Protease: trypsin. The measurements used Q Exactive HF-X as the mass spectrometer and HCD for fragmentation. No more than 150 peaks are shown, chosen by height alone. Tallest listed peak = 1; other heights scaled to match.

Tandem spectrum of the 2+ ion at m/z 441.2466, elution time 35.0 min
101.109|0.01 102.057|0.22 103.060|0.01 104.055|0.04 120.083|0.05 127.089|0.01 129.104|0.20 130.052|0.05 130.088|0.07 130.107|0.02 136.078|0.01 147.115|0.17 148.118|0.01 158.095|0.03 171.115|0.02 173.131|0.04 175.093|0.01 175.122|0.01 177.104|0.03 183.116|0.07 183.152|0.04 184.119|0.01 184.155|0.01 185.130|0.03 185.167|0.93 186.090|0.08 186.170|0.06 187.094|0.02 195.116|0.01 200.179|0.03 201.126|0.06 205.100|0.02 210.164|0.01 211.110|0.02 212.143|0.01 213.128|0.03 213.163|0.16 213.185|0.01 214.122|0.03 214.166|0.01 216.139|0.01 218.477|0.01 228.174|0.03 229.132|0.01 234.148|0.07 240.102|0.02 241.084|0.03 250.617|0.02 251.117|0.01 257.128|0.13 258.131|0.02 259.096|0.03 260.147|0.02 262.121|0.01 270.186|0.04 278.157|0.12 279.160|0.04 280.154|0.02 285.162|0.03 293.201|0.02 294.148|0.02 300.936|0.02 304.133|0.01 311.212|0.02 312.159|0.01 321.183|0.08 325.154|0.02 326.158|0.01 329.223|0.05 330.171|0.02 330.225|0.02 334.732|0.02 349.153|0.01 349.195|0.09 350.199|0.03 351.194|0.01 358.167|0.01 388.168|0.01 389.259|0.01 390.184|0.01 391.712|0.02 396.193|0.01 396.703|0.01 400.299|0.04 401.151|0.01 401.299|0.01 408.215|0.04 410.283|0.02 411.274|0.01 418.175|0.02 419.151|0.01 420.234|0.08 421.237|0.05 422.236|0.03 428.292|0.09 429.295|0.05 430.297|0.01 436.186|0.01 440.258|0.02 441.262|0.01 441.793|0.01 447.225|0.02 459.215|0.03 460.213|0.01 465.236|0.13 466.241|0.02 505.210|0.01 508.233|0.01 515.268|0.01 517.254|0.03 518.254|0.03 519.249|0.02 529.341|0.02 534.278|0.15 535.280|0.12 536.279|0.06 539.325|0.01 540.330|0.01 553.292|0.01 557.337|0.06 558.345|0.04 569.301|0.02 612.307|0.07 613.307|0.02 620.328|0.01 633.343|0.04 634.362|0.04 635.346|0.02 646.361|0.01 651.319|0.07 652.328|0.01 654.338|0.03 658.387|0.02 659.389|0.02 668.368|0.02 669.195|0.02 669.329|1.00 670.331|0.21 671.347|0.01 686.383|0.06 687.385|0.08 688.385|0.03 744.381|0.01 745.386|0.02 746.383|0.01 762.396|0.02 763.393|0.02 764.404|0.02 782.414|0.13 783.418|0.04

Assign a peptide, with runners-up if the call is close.
VIGFGSSSK [99%]

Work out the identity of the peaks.
101.109 [K immonium] | 120.083 [F immonium] | 129.104 [y1-H2O] | 130.088 [y1-NH3] | 130.107 [y1-H2O 13C] | 147.115 [y1] | 148.118 [y1 13C] | 171.115 [internal IG] | 177.104 [internal GF-CO] | 185.167 [a2] | 186.170 [a2 13C] | 205.100 [internal GF] | 213.163 [b2] | 214.166 [b2 13C] | 216.139 [y2-H2O] | 234.148 [y2] | 262.121 [internal GFG] | 270.186 [b3] | 321.183 [y3] | 349.153 [internal GFGS] | 391.712 [y8 2+] | 408.215 [y4] | 447.225 [y5-H2O] | 465.236 [y5] | 466.241 [y5 13C] | 612.307 [y6] | 613.307 [y6 13C] | 651.319 [y7-H2O] | 652.328 [y7-H2O 13C] | 669.329 [y7] | 670.331 [y7 13C] | 782.414 [y8] | 783.418 [y8 13C]
Probably mixed in: KVTVEEVNAAMK (3+, m/z 440.25): 228.174 [b2] | 278.157 [y2] | 329.223 [b3] | 349.195 [y3] | 420.234 [y4] | 428.292 [b4] | 534.278 [y5] | 557.337 [b5] | 686.383 [b6] | 762.396 [y7]